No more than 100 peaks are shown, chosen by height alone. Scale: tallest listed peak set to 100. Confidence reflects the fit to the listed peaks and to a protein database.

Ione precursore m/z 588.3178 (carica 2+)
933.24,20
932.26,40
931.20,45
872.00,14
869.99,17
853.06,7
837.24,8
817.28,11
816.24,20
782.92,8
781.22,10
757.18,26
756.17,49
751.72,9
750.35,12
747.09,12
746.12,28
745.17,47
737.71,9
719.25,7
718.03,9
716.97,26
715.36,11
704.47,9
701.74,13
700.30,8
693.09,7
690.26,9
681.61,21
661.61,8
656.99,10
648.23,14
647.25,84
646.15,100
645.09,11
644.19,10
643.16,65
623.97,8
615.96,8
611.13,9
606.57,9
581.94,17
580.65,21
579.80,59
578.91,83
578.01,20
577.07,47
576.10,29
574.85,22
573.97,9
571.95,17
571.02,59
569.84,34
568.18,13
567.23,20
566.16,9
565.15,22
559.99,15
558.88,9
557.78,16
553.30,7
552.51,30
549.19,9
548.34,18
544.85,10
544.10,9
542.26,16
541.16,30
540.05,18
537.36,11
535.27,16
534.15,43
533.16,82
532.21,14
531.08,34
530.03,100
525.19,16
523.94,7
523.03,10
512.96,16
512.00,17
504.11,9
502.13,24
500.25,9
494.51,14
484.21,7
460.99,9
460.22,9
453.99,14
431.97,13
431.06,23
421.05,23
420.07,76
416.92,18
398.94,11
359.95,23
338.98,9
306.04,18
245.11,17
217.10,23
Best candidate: MLDAVLINMR
Probability correct: 0.65
Lower-ranked matches: MLDAVLLNMR [0.30]
The sequence fits with Ile and with Leu.
Measured neutral mass: 1174.621 Da
Fragment matches (top candidate):
y2	306.04
y3	420.07
y4	533.16
y5	646.15
y6	745.17
y7	816.24
y8	931.20
b2	245.11
b3	359.95
b4	431.06
b5	530.03
b6	643.16
b7	756.17
b5-H2O	512.00
b8-NH3	853.06
precursor-H2O 2+	578.91
y3 isotope	421.05
b5 isotope	531.08
b6 isotope	644.19
y6 isotope	746.12
b7 isotope	757.18
y7 isotope	817.28

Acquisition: Digestion enzyme: trypsin. Ions fragmented via CID. Fragments were measured at unit resolution, so match them within 0.5 m/z.